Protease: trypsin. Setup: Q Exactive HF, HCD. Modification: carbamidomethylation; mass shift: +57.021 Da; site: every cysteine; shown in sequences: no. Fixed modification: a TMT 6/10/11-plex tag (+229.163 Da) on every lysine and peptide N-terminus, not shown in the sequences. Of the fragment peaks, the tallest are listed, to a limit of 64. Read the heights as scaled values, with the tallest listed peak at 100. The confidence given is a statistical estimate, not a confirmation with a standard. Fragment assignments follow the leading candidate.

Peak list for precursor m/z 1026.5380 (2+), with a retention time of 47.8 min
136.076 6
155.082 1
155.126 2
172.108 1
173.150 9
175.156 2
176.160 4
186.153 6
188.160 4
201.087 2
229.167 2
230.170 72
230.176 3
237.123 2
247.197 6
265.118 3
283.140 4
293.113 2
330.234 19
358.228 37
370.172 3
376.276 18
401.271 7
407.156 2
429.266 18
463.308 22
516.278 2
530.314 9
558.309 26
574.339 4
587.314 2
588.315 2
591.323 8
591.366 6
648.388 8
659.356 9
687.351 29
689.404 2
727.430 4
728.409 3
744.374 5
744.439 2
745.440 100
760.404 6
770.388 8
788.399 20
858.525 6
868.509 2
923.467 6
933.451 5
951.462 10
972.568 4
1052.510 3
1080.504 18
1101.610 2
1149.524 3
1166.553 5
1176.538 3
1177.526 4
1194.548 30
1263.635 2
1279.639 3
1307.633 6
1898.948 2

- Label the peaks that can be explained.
  Y immonium: 136.08
int(PG): 155.08
int(AE): 201.09
intact tag: 230.17
int(TY-CO): 237.12
int(TY): 265.12
int(PGQ): 283.14
int(YE): 293.11
a1: 330.23
b1: 358.23
int(PGQS): 370.17
y1: 376.28
a2: 401.27
int(YEN): 407.16
b2: 429.27
y2: 463.31
a3: 530.31
b3: 558.31
y3-NH3: 574.34
y3: 591.37
y4: 648.39
a4: 659.36
b4: 687.35
y5-H2O: 727.43
y5-NH3: 728.41
y5: 745.44
a5: 760.40
b5-H2O: 770.39
b5: 788.40
y6: 858.53
a6: 923.47
b6-H2O: 933.45
b6: 951.46
y7: 972.57
a7: 1052.51
b7: 1080.50
y8: 1101.61
a8: 1166.55
b8-H2O: 1176.54
b8-NH3: 1177.53
b8: 1194.55
a9: 1279.64
b9: 1307.63

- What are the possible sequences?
  QAEETYENIPGQSK
Posterior probability: 99%